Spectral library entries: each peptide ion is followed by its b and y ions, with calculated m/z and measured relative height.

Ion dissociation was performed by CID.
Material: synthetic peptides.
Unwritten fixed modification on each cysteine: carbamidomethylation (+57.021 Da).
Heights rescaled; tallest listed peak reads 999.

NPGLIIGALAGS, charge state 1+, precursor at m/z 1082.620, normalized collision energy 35
920.556, 999 <b10>
849.519, 541 <b9>
977.578, 501 <b11>
736.435, 278 <b8>
608.377, 109 <b6>
968.578, 94 <y11>
588.335, 51 <y7>
495.293, 45 <b5>
665.398, 35 <b7>
871.525, 25 <y10>
701.419, 24 <y8>
814.503, 11 <y9>
382.208, 10 <b4>
475.251, 3 <y6>
418.230, 1 <y5>
347.193, 1 <y4>

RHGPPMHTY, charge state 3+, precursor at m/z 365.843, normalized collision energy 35
351.189, 999 <b3>
294.167, 521 <b2>
648.281, 506 <y5>
407.200, 407 <b7^2+>
283.129, 364 <y2>
457.724, 294 <b8^2+>
147.587, 183 <b2^2+>
182.081, 180 <y1>
176.098, 144 <b3^2+>
401.681, 136 <y7^2+>
273.151, 123 <b5^2+>
224.624, 123 <b4^2+>
373.171, 104 <y6^2+>
210.598, 102 <y3^2+>
676.335, 82 <b6>
745.334, 80 <y6>
276.118, 70 <y4^2+>
470.211, 62 <y8^2+>
324.644, 44 <y5^2+>
551.228, 24 <y4>
545.294, 18 <b5>
802.355, 17 <y7>

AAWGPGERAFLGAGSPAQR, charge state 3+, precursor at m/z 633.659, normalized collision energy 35
757.397, 999 <y15^2+>
578.799, 981 <b11^2+>
615.321, 952 <y6>
785.908, 761 <y16^2+>
743.379, 588 <y8>
714.855, 493 <b15^2+>
607.309, 415 <b12^2+>
471.267, 383 <y4>
671.339, 309 <b14^2+>
642.828, 291 <b13^2+>
386.182, 252 <b4>
522.257, 215 <b10^2+>
686.358, 200 <y7>
558.299, 200 <y5>
878.948, 174 <y17^2+>
856.464, 106 <y9>
1043.506, 85 <b10>
428.735, 81 <y9^2+>
1156.590, 75 <b11>
329.161, 66 <b3>
372.193, 65 <y8^2+>
708.871, 60 <y14^2+>
502.270, 57 <y10^2+>
862.929, 54 <b18^2+>
825.400, 53 <b8>
669.299, 52 <b7>
680.360, 40 <y13^2+>
540.257, 34 <b6>
896.437, 30 <b9>
763.381, 29 <b16^2+>
798.900, 28 <b17^2+>
343.683, 26 <y7^2+>
483.235, 23 <b5>
374.215, 20 <y3>
236.137, 20 <y4^2+>
303.178, 18 <y2>
448.722, 18 <b9^2+>
1213.611, 13 <b12>
1428.702, 12 <b15>
413.204, 9 <b8^2+>
1284.648, 8 <b13>
1003.532, 7 <y10>
308.164, 6 <y6^2+>
914.466, 5 <y18^2+>
1341.670, 4 <b14>
1074.569, 1 <y11>

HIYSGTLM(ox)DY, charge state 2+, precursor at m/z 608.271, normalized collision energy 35
919.434, 999 <b8>
297.108, 918 <y2>
517.734, 664 <b9^2+>
772.399, 523 <b7>
444.144, 480 <y3>
1034.461, 419 <b9>
557.228, 228 <y4>
659.315, 187 <b6>
251.150, 173 <b2>
802.329, 160 <y7>
182.081, 151 <y1>
414.214, 144 <b3>
558.267, 108 <b5>
501.246, 72 <b4>
715.297, 66 <y6>
658.275, 39 <y5>
279.637, 33 <b5^2+>
965.392, 26 <y8>
330.161, 25 <b6^2+>
386.703, 20 <b7^2+>

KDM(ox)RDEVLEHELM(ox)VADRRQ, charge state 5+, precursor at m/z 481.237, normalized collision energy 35
586.611, 999 <b14^3+>
648.633, 806 <b16^3+>
424.216, 624 <y10^3+>
230.143, 566 <y3^2+>
567.290, 551 <y9^2+>
553.589, 512 <b13^3+>
502.769, 483 <y8^2+>
466.882, 359 <b11^3+>
467.230, 359 <y11^3+>
635.820, 261 <y10^2+>
580.961, 249 <y14^3+>
635.298, 183 <b10^2+>
147.076, 176 <y1>
446.227, 174 <y7^2+>
244.129, 172 <b2>
504.577, 152 <b12^3+>
504.924, 152 <y12^3+>
459.279, 124 <y3>
323.175, 89 <y5^2+>
221.436, 88 <b5^3+>
566.769, 73 <b9^2+>
331.650, 65 <b5^2+>
700.341, 64 <y11^2+>
700.666, 64 <b17^3+>
303.178, 59 <y2>
396.171, 51 <b6^2+>
547.266, 50 <b4>
335.515, 46 <y8^3+>
391.165, 38 <b3>
699.820, 38 <b11^2+>
619.304, 37 <y15^3+>
756.362, 36 <b12^2+>
756.883, 36 <y12^2+>
610.290, 34 <b15^3+>
829.879, 29 <b13^2+>
758.692, 22 <y18^3+>
671.337, 19 <y16^3+>
720.349, 19 <y17^3+>
645.343, 19 <y5>
870.939, 18 <y14^2+>
744.411, 18 <y6>
248.809, 17 <y6^3+>
752.700, 15 <b18^3+>
1004.531, 14 <y8>
287.656, 14 <y4^2+>
378.182, 11 <b9^3+>
378.529, 11 <y9^3+>
183.093, 11 <b4^3+>
890.404, 10 <b7>
806.417, 10 <y13^2+>
662.293, 10 <b5>
297.473, 9 <b7^3+>
891.447, 8 <y7>
791.335, 7 <b6>
879.413, 7 <b14^2+>
152.092, 4 <y2^2+>
297.820, 4 <y7^3+>
192.107, 3 <y4^3+>
1133.573, 3 <y9>
1006.503, 3 <y16^2+>
196.086, 2 <b3^2+>
972.445, 2 <b16^2+>
274.136, 2 <b4^2+>
1132.530, 2 <b9>
153.764, 1 <y3^3+>